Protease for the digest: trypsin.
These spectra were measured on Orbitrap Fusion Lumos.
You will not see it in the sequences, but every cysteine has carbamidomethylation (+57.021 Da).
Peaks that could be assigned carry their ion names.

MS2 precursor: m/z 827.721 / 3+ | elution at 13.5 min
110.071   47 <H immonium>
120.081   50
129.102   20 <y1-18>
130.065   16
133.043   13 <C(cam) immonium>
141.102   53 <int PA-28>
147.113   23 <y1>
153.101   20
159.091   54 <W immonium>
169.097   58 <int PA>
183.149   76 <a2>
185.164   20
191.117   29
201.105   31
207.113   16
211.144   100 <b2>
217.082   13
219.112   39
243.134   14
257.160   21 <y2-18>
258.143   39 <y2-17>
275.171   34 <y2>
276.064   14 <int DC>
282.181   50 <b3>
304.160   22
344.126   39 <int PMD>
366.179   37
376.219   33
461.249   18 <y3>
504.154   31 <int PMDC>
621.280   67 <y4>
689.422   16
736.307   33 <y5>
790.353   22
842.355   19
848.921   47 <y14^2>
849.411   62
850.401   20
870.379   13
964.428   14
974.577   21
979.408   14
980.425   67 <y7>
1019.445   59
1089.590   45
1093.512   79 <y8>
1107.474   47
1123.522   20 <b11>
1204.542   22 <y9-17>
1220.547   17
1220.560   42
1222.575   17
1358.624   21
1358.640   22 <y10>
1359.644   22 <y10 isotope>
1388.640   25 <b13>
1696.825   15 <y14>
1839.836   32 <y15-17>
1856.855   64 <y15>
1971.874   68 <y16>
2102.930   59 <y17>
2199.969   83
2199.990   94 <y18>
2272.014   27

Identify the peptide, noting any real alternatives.
LPAPMDCPAGLHQLMLDCWQK, very high